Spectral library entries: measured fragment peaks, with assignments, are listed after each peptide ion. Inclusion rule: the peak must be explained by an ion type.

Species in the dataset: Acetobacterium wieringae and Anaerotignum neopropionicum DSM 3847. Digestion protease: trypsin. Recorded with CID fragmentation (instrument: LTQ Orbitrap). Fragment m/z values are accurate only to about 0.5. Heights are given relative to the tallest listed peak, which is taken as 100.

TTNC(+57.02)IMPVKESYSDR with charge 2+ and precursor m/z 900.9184
```
(1080.52) 100 <y9>
(1211.60) 53 <y10>
(1081.63) 20 <y9 isotope>
(627.28) 17 <y5>
(800.09) 16 <y13++>
(884.39) 15 <y7>
(756.40) 13 <y6>
(1324.68) 11 <y11>
(1212.66) 11 <y10 isotope>
(742.97) 10 <y12++>
(1626.60) 9 <b14>
(892.64) 8 <precursor-NH3++>
(1174.55) 5 <b10>
(850.45) 5 <y14++>
(1062.64) 4 <y9-H2O>
(1627.73) 4 <b14 isotope>
(477.20) 4 <b4>
(573.27) 3 <b5-NH3>
(590.13) 3 <b5>
(628.39) 3 <y5 isotope>
(983.44) 3 <y8>
(885.45) 3 <y7 isotope>
(1484.84) 2 <y12>
(1193.55) 2 <y10-H2O>
(1424.72) 2 <b12>
(721.28) 2 <b6>
(606.40) 2 <y10++>
(572.12) 2 <b5-H2O>
(1325.82) 2 <y11 isotope>
(757.51) 2 <y6 isotope>
```
Confidence: very strong

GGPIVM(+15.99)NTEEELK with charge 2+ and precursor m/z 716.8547
```
(1009.43) 100 <y8>
(1108.49) 68 <y9>
(659.95) 61 <y11++>
(862.43) 30 <y7>
(707.69) 21 <precursor-H2O++>
(424.27) 15 <b5>
(1286.50) 14 <b12>
(571.35) 13 <b6>
(1173.27) 10 <b11>
(748.46) 9 <y6>
(647.43) 9 <y5>
(518.23) 9 <y4>
(325.12) 8 <b4>
(991.37) 8 <y8-H2O>
(1044.63) 8 <b10>
(396.37) 8 <a5>
(297.10) 6 <a4>
(915.46) 6 <b9>
(769.45) 6 <b8-NH3>
(260.26) 5 <y2>
(1155.44) 5 <b11-H2O>
(1026.44) 5 <b10-H2O>
(898.40) 4 <b9-NH3>
(1221.60) 4 <y10>
(688.54) 3 <y12++>
(1269.55) 3 <b12-NH3>
(897.42) 3 <b9-H2O>
(768.37) 3 <b8-H2O>
(371.26) 3 <y3-H2O>
(555.00) 2 <y9++>
(668.20) 2 <b7-NH3>
(845.48) 2 <y7-NH3>
(667.22) 2 <b7-H2O>
(500.38) 2 <y4-H2O>
```
Confidence: very strong

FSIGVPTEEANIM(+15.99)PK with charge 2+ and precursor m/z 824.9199
```
(1145.54) 100 <y10>
(504.36) 16 <y4 or b5>
(1258.84) 7 <b12>
(1146.61) 7 <y10 isotope>
(1301.64) 5 <y12>
(618.48) 3 <y5>
(1244.53) 2 <y11>
(689.26) 2 <y6>
(708.08) 2 <y13++>
(1387.78) 2 <b13-H2O>
```
Confidence: very strong

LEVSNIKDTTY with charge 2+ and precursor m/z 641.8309
```
(1040.56) 100 <y9>
(941.48) 88 <y8>
(627.27) 76 <y5>
(1101.55) 67 <b10>
(1000.47) 53 <b9>
(632.77) 43 <precursor-H2O++>
(243.00) 36 <b2>
(551.28) 29 <b10++>
(854.42) 28 <y7>
(740.27) 25 <y6>
(656.22) 23 <b6>
(520.86) 15 <y9++>
(342.15) 14 <b3>
(525.21) 13 <b5-H2O>
(215.25) 9 <a2>
(784.26) 9 <b7>
(283.28) 7 <y2>
(899.56) 5 <b8>
```
Confidence: very strong

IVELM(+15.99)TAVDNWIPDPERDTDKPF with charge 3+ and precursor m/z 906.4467
```
(1104.53) 100 <y9>
(658.87) 100 <y11++>
(1105.55) 79 <y9 isotope>
(553.00) 61 <y9++>
(1253.05) 54 <y21++>
(1058.48) 45 <y18++>
(972.35) 45 <y16++>
(1008.10) 42 <y17++>
(1401.54) 40 <b12>
(1131.93) 37 <y19++>
(808.27) 34 <y13++>
(706.35) 34 <y18+++ or y12-H2O++>
(715.62) 28 <y12++>
(855.86) 21 <b15++>
```
Confidence: very strong